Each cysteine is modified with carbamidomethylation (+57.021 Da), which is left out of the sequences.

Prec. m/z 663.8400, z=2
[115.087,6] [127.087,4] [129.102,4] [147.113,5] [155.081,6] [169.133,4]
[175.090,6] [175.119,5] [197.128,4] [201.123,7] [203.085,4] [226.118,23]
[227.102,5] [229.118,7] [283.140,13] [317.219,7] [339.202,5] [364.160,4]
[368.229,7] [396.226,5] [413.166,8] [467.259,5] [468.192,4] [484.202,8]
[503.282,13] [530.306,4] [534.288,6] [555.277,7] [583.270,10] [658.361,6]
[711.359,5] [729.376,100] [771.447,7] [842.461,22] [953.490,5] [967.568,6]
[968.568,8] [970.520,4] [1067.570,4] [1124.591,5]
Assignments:
147.11: y1+ +K
317.22: y3+ +AV
503.28: y5+ +GE
729.38: y7+ +PE
842.46: y8+ +L
970.52: y9+ +Q
1067.57: y10+ +P
534.29: y10++
1124.59: y11+ +G
203.09: b2+ +MA
129.10: y1-H2O+
711.36: y7-H2O+
953.49: y9-NH3+
468.19: b5-NH3+
175.09: a2+
127.09: int GP-CO
155.08: int GP
226.12: int PQ
227.10: int PE
283.14: int GPQ
339.20: int PQL
396.23: int GPQL
413.17: int PEGE
484.20: int PEGEA
583.27: int PEGEAV
Best match: MAGPQLPEGEAVK - confident, 99%
Precursor error: +0.4 ppm
Matched intensity: 76%
Bond coverage: 8 of 12
Protein: Mesoderm induction early response protein 2 (MIER2, Q8N344)
Location: 253-265
Order taken from the database: M1-A2, P7-E8, G9-E10, A11-V12

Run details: Species of origin: Homo sapiens. The peptide ions were fragmented by HCD.